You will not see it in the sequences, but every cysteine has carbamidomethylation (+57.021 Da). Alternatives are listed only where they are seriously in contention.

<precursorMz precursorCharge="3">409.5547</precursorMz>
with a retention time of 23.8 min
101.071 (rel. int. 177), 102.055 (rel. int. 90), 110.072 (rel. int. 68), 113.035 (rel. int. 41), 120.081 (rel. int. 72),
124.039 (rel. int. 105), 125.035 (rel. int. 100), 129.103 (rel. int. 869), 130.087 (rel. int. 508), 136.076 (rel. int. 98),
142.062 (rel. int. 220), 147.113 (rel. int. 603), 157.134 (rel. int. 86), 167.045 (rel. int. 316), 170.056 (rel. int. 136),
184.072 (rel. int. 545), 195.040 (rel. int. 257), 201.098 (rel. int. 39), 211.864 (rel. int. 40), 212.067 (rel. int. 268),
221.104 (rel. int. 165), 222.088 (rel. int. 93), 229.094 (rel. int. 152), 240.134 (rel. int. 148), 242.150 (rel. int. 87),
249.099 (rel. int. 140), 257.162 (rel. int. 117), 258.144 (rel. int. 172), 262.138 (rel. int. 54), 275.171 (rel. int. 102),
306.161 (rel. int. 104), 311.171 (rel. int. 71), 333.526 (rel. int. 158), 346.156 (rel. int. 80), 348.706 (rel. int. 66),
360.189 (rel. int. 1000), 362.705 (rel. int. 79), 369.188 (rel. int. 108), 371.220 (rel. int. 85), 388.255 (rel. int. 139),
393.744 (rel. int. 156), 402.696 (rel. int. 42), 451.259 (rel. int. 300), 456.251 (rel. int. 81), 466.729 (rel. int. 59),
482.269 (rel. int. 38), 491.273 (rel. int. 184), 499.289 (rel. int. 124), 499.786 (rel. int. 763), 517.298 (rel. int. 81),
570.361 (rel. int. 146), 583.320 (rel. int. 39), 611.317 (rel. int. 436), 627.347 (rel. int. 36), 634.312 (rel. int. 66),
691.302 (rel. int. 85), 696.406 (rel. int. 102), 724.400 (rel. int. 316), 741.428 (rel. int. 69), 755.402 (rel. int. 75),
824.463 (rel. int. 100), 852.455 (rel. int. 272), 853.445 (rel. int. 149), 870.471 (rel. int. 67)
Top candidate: NNPDRIELQK
Assignment confidence: 99%
Alternative assignments: none in contention
PTMs: none
Elemental formula: C51H87N17O18
Mass error: +0.6 ppm
Matched intensity: 51%
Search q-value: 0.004
From protein: Large ribosomal subunit protein bL33 (rpmG, Q18CE3)
Protein positions: 25-34
Species: Clostridioides difficile
Neutral mass: 1225.642 Da
Stretches of unproven order: R5-I6
Annotation:
* 147.113 = y1
* 275.171 = y2
* 388.255 = y3
* 517.298 = y4
* 393.744 = y6^2+
* 451.259 = y7^2+
* 499.786 = y8^2+
* 333.526 = y8^3+
* 229.094 = b2
* 129.103 = y1-H2O
* 130.087 = y1-NH3
* 257.162 = y2-H2O
* 258.144 = y2-NH3
* 499.289 = y4-H2O
* 491.273 = y8-NH3^2+
* 212.067 = b2-NH3
* 201.098 = a2
* 369.188 = internal-PDR
* 482.269 = internal-PDRI
* 611.317 = internal-PDRIE
* 724.400 = internal-PDRIEL
* 101.071 = immonium Q
* 102.055 = immonium E

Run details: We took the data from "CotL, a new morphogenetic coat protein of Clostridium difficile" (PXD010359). In terms of species, the sample is from Clostridioides difficile 630. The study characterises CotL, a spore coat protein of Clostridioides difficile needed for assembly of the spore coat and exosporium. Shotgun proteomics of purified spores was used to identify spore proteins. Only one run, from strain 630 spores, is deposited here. Sample details: strain: 630; material: spores; extract: total spore proteins, urea 8 M. Protein cleavage by trypsin. Which instrument and fragmentation? Q Exactive HF and HCD.